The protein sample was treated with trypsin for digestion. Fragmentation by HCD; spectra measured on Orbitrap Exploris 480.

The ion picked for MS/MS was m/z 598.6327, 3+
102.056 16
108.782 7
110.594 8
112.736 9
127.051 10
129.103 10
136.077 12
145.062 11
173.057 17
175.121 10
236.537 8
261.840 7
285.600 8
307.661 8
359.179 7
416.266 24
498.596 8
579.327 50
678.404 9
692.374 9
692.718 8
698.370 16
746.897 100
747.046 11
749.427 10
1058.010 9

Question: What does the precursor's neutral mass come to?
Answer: Applying (m/z − 1.00728) × 3 yields 1792.876 Da.

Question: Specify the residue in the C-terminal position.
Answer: It is arginine (R).

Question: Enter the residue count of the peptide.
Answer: Its length is 16 residues.

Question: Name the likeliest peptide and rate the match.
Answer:
1) GDEPMDRLMAVYALGR	0.99

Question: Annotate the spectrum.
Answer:
y13^2: 746.897
y5: 579.327
y4: 416.266
b2: 173.057
y12^2: 698.370
imm E: 102.056
imm Y: 136.077
a2: 145.062
y1: 175.121
y7: 749.427
y6: 678.404